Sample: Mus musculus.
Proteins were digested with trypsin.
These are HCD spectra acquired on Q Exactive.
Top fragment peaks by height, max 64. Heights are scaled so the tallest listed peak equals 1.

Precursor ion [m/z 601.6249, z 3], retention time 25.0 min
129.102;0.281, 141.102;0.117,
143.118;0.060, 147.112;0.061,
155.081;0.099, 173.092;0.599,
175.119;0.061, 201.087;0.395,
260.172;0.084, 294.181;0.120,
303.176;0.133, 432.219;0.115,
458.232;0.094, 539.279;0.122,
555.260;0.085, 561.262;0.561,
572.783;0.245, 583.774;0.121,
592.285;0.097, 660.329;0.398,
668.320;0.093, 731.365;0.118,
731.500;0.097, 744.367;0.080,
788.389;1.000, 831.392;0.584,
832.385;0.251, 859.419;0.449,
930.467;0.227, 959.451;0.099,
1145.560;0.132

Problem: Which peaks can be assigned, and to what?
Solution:
ion	m/z
y1 +R	175.119
y2 +Q	303.176
y3 +E	432.219
y4 +E	561.262
y5 +V	660.329
y6 +A	731.365
y7 +G	788.389
y8 +A	859.419
y9 +A	930.467
y11 +SQ	1145.560
b2 +AE	201.087
a2	173.092
int(K[GG]SQ)	458.232

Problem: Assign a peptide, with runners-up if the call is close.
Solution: AETGGK[GG]SQAAGAVEEQR
Assignment confidence: 0.99